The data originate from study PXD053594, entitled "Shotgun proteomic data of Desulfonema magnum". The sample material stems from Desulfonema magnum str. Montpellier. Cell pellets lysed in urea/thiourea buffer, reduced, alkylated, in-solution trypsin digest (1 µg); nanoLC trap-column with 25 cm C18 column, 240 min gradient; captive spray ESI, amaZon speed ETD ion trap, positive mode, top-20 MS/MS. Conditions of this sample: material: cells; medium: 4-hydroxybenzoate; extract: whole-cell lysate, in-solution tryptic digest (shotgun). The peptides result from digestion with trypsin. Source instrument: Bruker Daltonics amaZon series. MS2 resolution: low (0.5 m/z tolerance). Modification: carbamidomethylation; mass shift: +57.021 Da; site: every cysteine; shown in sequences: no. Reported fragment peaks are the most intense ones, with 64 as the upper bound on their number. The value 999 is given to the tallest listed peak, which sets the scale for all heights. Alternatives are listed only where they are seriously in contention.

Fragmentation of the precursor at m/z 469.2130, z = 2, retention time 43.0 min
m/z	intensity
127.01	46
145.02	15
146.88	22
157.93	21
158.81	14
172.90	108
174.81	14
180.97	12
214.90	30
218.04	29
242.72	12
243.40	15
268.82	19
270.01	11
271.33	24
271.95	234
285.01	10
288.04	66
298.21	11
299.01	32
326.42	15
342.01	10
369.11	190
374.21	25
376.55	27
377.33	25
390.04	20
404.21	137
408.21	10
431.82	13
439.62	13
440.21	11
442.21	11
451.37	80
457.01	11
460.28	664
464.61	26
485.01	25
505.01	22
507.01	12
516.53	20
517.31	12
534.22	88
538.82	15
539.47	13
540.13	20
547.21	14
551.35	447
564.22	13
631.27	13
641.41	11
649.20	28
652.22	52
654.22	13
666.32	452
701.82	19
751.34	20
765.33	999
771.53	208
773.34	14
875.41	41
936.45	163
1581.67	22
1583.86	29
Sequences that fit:
1. GDVDFDAAK (0.99)
Mods: none; Theoretical neutral mass: 936.4189 Da; Precursor error: -7.9 ppm; Share of listed intensity explained: 70%; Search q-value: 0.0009; Protein's organism: Desulfonema magnum; Neutral mass: 936.411 Da; Residues whose order the peaks leave open: G1-D2, D6-A7, A8-K9
Fragment matches:
  172.90 b2
  218.04 y2
  271.95 b3
  369.11 b4-H2O
  374.21 y7-H2O++
  404.21 y4
  460.28 p-H2O++
  534.22 b5
  551.35 y5
  666.32 y6
  765.33 y7